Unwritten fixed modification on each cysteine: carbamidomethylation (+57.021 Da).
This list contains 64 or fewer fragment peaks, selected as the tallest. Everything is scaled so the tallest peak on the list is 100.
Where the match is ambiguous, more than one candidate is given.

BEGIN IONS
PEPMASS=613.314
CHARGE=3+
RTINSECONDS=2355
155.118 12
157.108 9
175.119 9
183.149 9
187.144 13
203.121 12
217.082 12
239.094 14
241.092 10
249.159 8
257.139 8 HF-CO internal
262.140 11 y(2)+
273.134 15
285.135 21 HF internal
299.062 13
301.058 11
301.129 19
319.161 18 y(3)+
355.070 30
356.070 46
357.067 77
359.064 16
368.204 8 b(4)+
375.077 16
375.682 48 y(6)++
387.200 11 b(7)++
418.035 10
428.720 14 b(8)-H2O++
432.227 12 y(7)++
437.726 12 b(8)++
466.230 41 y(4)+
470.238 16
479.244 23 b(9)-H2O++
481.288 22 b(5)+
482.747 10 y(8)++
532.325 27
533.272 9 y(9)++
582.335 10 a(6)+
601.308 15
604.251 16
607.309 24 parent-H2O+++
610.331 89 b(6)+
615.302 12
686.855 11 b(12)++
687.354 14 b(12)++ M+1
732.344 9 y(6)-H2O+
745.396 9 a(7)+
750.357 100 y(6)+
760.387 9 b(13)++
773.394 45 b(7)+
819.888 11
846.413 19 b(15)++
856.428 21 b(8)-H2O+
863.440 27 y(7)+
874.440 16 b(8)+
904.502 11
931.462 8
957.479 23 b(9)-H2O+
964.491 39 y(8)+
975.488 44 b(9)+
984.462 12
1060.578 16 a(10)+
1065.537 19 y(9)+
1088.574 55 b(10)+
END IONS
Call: RPGGIEYTTIHFFGDK
Probability correct: 0.99
Mods: none
Theoretical neutral mass: 1836.9159 Da
Matched intensity: 64%
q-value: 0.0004
Precursor neutral mass: 1836.920 Da
Residues the ladder does not order: R1-G4, H11-F12

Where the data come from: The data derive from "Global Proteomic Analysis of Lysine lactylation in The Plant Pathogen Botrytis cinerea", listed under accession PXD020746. Proteome-wide survey of lysine lactylation in the necrotrophic plant pathogen Botrytis cinerea. Mycelial proteins from a pooled set of cultures were digested, lactylated peptides were enriched with a pan anti-lactyllysine antibody and identified by LC-MS/MS; there is no comparison between conditions. Recorded for this sample: organism: Botrytis cinerea; strain: B05.10; material: mycelium; genotype: wild type; medium: YEPD; extract: anti-lactyllysine enriched tryptic peptides. Digestion: trypsin. Peptides were fragmented with HCD and the spectra were recorded on Q Exactive HF.